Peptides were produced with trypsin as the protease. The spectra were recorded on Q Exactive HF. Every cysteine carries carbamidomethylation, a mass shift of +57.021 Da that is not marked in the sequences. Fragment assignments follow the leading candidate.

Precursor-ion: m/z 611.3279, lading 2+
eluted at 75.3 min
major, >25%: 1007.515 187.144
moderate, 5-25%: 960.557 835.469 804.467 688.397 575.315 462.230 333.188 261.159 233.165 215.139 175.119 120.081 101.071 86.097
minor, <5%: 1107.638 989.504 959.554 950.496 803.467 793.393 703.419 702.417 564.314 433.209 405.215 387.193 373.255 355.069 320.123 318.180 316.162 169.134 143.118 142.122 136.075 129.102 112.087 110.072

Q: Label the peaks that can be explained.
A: y1 +R at 175.119, y3 +SA at 333.188, y4 +E at 462.230, y5 +L at 575.315, y6 +L at 688.397, y7 +F at 835.469, y8 +D at 950.496, y9 +G at 1007.515, b2 +TI at 215.139, y3-NH3 at 316.162, y9-H2O at 989.504, a2 at 187.144, internal-GDF at 320.123, internal-IGDF at 433.209, imm. L/I at 86.097, imm. R-NH3 at 112.087, imm. F at 120.081

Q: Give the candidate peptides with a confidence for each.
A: TIGDFLLESAR
Match confidence: confident, 99%
Also possible: none
Likely interfering peptide: LFGVTTLDVVR, 2+, precursor 610.36. Ions: b2 at 261.159, b3 at 318.180, y3 at 373.255, y6 at 702.417, y7 at 803.467, y9 at 959.554